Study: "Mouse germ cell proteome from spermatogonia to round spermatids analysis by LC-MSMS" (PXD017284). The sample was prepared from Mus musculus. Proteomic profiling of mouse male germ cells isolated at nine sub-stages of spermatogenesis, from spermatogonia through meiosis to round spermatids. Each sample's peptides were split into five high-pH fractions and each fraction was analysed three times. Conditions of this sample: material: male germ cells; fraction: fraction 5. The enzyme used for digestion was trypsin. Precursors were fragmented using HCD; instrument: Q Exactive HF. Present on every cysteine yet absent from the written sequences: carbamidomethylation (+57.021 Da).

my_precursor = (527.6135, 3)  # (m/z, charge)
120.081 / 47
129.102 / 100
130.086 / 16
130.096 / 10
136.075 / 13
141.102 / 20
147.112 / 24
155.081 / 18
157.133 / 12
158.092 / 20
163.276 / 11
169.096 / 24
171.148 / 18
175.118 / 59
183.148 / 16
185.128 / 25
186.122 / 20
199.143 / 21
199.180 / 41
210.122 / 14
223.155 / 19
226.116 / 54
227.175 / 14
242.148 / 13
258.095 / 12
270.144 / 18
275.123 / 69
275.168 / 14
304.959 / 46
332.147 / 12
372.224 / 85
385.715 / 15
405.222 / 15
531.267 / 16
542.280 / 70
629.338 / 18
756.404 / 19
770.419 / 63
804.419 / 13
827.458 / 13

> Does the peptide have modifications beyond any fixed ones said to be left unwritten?
No, none to report.

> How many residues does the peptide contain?
Its length is 15 residues.

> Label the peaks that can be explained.
129.10,y1-H2O+
372.22,y3+
542.28,b5+
275.12,b2+
770.42,y7+
147.11,y1+
270.14,int PAT
130.09,y1-NH3+
385.72,y7++
405.22,int HGPI
275.17,y2+
332.15,b3+

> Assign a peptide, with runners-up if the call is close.
HHGPIPATPGMLPQK (0.99)

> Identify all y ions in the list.
y1, y2, y3 and y7.